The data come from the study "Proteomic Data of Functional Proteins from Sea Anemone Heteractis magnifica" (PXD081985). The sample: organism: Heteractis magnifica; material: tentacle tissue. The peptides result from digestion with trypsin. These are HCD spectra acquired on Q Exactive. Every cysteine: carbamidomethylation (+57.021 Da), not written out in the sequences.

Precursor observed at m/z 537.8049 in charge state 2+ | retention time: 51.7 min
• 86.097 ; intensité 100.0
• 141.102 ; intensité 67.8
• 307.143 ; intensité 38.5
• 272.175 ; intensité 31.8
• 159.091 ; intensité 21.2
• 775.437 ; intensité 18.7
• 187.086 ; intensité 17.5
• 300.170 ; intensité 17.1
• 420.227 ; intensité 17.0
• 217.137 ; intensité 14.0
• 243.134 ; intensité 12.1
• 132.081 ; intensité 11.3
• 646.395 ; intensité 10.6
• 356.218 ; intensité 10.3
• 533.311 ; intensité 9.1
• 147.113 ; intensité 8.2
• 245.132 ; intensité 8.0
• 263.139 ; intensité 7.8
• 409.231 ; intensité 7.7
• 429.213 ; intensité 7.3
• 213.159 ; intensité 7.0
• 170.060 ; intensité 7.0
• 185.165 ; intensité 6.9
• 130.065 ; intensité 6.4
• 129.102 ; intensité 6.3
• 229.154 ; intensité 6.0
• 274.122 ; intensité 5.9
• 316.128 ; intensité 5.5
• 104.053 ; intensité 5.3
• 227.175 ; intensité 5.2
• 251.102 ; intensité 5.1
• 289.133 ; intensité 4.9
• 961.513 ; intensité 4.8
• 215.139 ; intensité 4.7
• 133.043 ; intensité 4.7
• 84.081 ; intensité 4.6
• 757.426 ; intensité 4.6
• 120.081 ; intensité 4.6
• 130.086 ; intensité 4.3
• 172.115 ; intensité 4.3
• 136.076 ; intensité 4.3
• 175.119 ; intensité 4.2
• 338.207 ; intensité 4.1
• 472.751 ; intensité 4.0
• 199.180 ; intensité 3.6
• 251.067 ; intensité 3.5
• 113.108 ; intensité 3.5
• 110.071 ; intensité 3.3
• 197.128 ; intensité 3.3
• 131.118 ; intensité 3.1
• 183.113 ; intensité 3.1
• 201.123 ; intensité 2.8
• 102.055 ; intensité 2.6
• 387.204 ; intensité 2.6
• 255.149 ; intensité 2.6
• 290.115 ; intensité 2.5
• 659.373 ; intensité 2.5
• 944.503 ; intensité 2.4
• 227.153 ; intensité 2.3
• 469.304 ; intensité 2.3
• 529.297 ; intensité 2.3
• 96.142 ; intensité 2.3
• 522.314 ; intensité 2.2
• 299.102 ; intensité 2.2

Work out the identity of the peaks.
147.11 y1 +K
307.14 y2 +C
420.23 y3 +L
533.31 y4 +L
646.40 y5 +L
775.44 y6 +E
961.51 y7 +W
300.17 b2 +LW
429.21 b3 +E
129.10 y1-H2O
130.09 y1-NH3
289.13 y2-H2O
290.12 y2-NH3
757.43 y6-H2O
472.75 y7-NH3^2
272.18 a2
199.18 internal-LL-CO
215.14 internal-EL-CO
227.18 internal-LL
243.13 internal-EL
274.12 internal-LC
316.13 internal-WE
338.21 internal-ELL-H2O
356.22 internal-ELL
387.20 internal-LLC
469.30 internal-ELLL
84.08 imm(K-NH3)
86.10 imm(L/I)
102.06 imm(E)
133.04 imm(C(cam))
159.09 imm(W)

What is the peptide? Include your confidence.
LWELLLCK
Match probability: 99%
Also possible: none

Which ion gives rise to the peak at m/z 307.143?
The ion observed at m/z 307.143 is y2. It represents the last 2 residues (CK), charge 1+.

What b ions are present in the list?
b2 and b3.